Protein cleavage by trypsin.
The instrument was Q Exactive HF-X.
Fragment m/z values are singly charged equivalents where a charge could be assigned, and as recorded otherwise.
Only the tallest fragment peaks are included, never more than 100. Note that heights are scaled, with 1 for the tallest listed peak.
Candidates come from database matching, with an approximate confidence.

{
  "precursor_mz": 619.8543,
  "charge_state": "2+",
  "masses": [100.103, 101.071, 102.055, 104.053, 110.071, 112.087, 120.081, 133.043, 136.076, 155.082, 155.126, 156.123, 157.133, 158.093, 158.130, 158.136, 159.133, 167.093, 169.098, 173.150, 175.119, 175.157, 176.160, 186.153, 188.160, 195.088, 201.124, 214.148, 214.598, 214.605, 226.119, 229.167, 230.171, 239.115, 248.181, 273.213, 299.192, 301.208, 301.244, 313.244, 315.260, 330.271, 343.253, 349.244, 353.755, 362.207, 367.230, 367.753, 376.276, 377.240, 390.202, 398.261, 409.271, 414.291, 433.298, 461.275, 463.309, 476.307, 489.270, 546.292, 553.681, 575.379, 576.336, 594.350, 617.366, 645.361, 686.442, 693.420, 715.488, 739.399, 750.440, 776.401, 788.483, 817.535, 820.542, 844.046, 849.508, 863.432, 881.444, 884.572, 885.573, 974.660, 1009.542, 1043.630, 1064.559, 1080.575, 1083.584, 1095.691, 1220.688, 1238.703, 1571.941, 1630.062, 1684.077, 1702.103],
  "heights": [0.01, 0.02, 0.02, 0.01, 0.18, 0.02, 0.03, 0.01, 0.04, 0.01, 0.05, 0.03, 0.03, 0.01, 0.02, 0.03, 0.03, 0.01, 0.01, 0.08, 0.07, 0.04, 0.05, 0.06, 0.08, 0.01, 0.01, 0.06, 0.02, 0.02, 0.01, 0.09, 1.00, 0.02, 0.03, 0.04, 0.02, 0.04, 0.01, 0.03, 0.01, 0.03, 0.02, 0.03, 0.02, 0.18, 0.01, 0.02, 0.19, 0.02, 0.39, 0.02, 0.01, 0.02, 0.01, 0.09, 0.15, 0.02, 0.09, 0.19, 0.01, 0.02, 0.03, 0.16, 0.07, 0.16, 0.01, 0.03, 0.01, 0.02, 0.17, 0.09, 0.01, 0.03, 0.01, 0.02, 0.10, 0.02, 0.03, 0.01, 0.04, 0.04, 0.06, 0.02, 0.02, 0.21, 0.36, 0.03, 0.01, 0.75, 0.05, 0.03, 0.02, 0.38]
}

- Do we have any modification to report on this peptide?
  Yes. The peptide carries the following: a TMT 6/10/11-plex tag on the N-terminus, carbamidomethylation on C1 and a TMT 6/10/11-plex tag on K7.

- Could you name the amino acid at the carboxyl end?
  K, that is, lysine.

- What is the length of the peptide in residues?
  Residue count: 7.

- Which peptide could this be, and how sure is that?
  (tmt)-C(cam)VGVMSK(tmt)
ID confidence: confident, 99%

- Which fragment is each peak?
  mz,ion
104.053,imm(M)
133.043,imm(C(cam))
230.171,intact tag
362.207,a1
376.276,y1
390.202,b1
461.275,a2
463.309,y2
489.270,b2
546.292,b3
576.336,y3-H2O
594.350,y3
617.366,a4
645.361,b4
693.420,y4
750.440,y5
776.401,b5
849.508,y6
863.432,b6
1238.703,parent

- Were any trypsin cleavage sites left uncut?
  No missed cleavages.